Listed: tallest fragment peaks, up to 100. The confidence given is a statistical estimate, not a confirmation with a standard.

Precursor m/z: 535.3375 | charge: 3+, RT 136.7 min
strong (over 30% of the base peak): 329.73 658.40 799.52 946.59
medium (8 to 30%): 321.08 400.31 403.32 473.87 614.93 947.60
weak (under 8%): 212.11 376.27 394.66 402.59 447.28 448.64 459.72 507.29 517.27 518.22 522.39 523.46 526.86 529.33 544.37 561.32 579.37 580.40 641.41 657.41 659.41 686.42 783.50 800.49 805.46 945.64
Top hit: (+229.16)-FIPVLFPNAK(+229.16)
Match probability: 99%
Modifications: a TMT 6/10/11-plex tag on the N-terminus and a TMT 6/10/11-plex tag on K10 | Molecular formula: C74[13C]8H128N14[15N]2O16 | Mass error: +0.2 ppm | Share of listed intensity explained: 88% | From protein: E3 ubiquitin ligase TRAF3IP2 (TRAF3IP2, O43734) | Residues: 516-525 | Species: Homo sapiens | Measured neutral mass: 1602.991 Da | Order taken from the database: F1-V4
Fragment ions: y4^2 (329.73) | b6 (946.59) | y4 (658.40) | b5 (799.52) | b6^2 (473.87) | y5^2 (403.32) | b5^2 (400.31) | b6+i (947.60) | y1 (376.27) | y3 (561.32) | y2 (447.28) | b4 (686.42) | b7^2 (522.39) | b5+i (800.49) | y6^2 (459.72) | y4+i (659.41) | y4-NH3 (641.41) | precursor-H2O^3 (529.33) | b8^2 (579.37) | y5 (805.46)

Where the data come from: The sample was taken from Homo sapiens. Conditions of this sample: fraction: 18. The protein sample was treated with trypsin for digestion. Peptides were fragmented with CID and the spectra were recorded on Orbitrap Fusion Lumos. The fragment scans are low resolution (about ±0.5 m/z).